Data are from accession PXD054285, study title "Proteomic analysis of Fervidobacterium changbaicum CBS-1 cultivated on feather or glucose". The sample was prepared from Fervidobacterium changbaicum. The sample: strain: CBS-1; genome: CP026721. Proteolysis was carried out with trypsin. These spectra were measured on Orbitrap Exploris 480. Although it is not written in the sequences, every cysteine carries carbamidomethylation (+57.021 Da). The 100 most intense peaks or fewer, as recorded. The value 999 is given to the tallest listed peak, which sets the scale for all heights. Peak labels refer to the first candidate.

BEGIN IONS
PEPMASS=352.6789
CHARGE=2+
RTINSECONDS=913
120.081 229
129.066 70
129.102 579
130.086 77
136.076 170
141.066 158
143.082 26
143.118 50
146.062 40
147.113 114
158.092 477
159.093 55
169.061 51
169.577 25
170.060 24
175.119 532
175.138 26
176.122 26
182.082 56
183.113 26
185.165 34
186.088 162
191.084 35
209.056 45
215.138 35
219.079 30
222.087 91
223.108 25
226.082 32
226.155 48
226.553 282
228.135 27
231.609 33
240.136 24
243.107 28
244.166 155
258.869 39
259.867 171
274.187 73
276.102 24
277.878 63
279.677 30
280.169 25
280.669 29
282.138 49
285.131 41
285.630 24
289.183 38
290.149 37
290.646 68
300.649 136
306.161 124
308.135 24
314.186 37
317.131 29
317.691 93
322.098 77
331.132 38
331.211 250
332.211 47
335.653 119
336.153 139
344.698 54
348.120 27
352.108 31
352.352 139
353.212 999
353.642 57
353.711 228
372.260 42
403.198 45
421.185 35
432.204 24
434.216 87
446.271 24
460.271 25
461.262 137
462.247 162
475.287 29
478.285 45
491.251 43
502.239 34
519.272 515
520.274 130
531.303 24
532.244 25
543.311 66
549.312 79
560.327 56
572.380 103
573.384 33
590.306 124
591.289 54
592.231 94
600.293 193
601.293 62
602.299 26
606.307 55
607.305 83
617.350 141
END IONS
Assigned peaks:
175.119 → y1
519.272 → y5
158.092 → a2
331.211 → y3
186.088 → b2
462.247 → y4
520.274 → y5 isotope
590.306 → y6
274.187 → y2
169.061 → b2-NH3
332.211 → y3 isotope
314.186 → y3-NH3
502.239 → y5-NH3
226.082 → b3-NH3
243.107 → b3
176.122 → y1 isotope
Best match: NAGMGVR
Reliability: confident
Also possible: none found
Molecular formula: C27H49N11O9S
Intensity explained: 27%
Measured neutral mass: 703.343 Da